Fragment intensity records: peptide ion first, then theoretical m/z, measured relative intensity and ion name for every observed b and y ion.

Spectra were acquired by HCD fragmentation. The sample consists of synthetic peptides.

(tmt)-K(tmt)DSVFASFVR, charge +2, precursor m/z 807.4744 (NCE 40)
175.119	89	y1+
274.187	6	y2+
421.256	8	y3+
508.288	12	y4+
518.316	44	b5++
553.834	50	b6++
579.325	10	y5+
587.428	12	b1+
597.350	48	b7++
670.884	14	b8++
702.455	36	b2+
720.419	5	b9++
726.393	12	y6+
789.487	16	b3+
825.462	9	y7+
888.555	13	b4+
912.494	100	y8+
1027.521	13	y9+
1035.624	22	b5+
1106.661	17	b6+
1193.693	18	b7+
1340.761	6	b8+
1439.830	23	b9+

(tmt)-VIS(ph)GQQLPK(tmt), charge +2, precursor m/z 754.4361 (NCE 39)
329.239	48	b1+
376.276	19	y1+
442.323	15	b2+
473.328	100	y2+
586.413	12	y3+
714.471	22	y4+
899.551	3	y6+

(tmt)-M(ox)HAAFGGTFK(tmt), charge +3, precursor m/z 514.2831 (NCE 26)
257.636	23	b2++
262.176	6	y2++
293.154	68	b3++
312.700	4	y3++
328.673	100	b4++
376.276	35	y1+
377.206	2	b1+
402.207	31	b5++
430.718	28	b6++
443.255	7	y6++
459.229	23	b7++
478.774	1	y7++
509.753	15	b8++
523.344	54	y2+
583.287	2	b9++
585.302	9	b3+
624.392	18	y3+
656.339	22	b4+
681.413	32	y4+
738.435	64	y5+
803.407	5	b5+
860.429	3	b6+
885.503	29	y6+
917.450	3	b7+
956.540	9	y7+

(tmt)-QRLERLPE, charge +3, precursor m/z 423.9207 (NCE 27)
245.113	100	y2+
257.669	36	b2++
314.211	6	b3++
358.197	8	y3+
378.732	19	b4++
456.782	36	b5++
513.325	8	b6++
514.298	17	y4+
643.341	17	y5+
756.425	25	y6+

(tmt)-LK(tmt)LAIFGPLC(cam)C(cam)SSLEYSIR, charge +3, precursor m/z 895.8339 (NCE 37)
175.119	21	y1+
288.203	3	y2+
343.254	10	b1+
350.760	18	b2++
375.235	6	y3+
407.302	38	b3++
442.820	100	b4++
499.362	40	b5++
538.298	20	y4+
572.897	19	b6++
601.407	38	b7++
649.934	2	b8++
667.341	8	y5+
700.512	17	b2+
706.476	7	b9++
780.425	6	y6+
786.491	2	b10++
813.596	19	b3+
867.457	11	y7+
884.633	30	b4+
954.489	16	y8+
997.717	15	b5+
1114.520	18	y9+
1144.786	7	b6+
1201.807	8	b7+
1274.550	24	y10+
1387.634	7	y11+
1484.687	7	y12+
1541.709	10	y13+
1688.777	6	y14+
1801.861	1	y15+
1872.898	2	y16+

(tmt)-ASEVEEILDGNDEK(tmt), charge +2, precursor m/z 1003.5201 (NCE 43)
301.207	51	b1+
376.276	46	y1+
388.239	37	b2+
505.318	58	y2+
517.282	100	b3+
616.350	36	b4+
620.345	12	y3+
734.388	5	y4+
745.393	58	b5+
791.410	35	y5+
874.436	65	b6+
906.437	10	y6+
987.520	14	b7+
1019.521	9	y7+
1100.604	4	b8+
1132.605	3	y8+
1215.631	7	b9+
1261.647	2	y9+

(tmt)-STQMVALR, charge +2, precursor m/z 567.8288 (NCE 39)
175.119	100	y1+
288.203	4	y2+
317.202	13	b1+
359.207	5	y6++
359.240	3	y3+
418.250	7	b2+
458.309	5	y4+
546.308	50	b3+
589.349	8	y5+
677.349	60	b4+
717.408	7	y6+
776.417	41	b5+
818.455	11	y7+
847.455	36	b6+
960.539	11	b7+

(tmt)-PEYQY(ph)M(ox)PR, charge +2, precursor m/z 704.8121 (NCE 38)
175.119	36	y1+
272.172	68	y2+
327.223	4	b1+
419.207	4	y3+
456.266	100	b2+
619.329	49	b3+
662.237	5	y4+
747.387	86	b4+
790.295	4	y5+
953.359	11	y6+
990.417	58	b5+
1082.401	3	y7+
1137.453	12	b6+

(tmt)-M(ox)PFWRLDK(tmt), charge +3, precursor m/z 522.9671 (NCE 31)
246.155	2	y2++
302.697	7	y3++
376.276	74	y1+
377.206	29	b1+
380.748	6	y4++
473.787	6	y5++
482.257	20	b5++
491.303	54	y2+
538.799	5	b6++
547.321	5	y6++
595.848	100	y7++
604.387	64	y3+
621.327	29	b3+
807.406	5	b4+

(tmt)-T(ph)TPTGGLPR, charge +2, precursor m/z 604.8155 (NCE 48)
175.119	87	y1+
272.172	100	y2+
300.677	1	y6++
349.203	5	y7++
385.256	10	y3+
411.184	18	b1+
442.277	17	y4+
499.299	45	y5+
512.232	6	b2+
600.346	25	y6+
697.399	67	y7+
798.447	15	y8+

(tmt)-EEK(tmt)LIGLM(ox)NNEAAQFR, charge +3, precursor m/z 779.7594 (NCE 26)
175.119	50	y1+
322.187	12	y2+
359.213	23	b1+
423.260	42	b3++
450.246	8	y3+
479.802	100	b4++
488.255	23	b2+
521.283	15	y4+
536.344	92	b5++
564.855	85	b6++
592.320	54	y5+
621.397	62	b7++
694.915	15	b8++
721.363	19	y6+
751.936	8	b9++
808.958	8	b10++
835.406	19	y7+
845.513	12	b3+
873.479	12	b11++
908.998	8	b12++
944.516	8	b13++
949.449	31	y8+
1071.681	8	b5+
1082.080	8	b15++
1128.703	12	b6+
1241.787	4	b7+
1266.590	12	y11+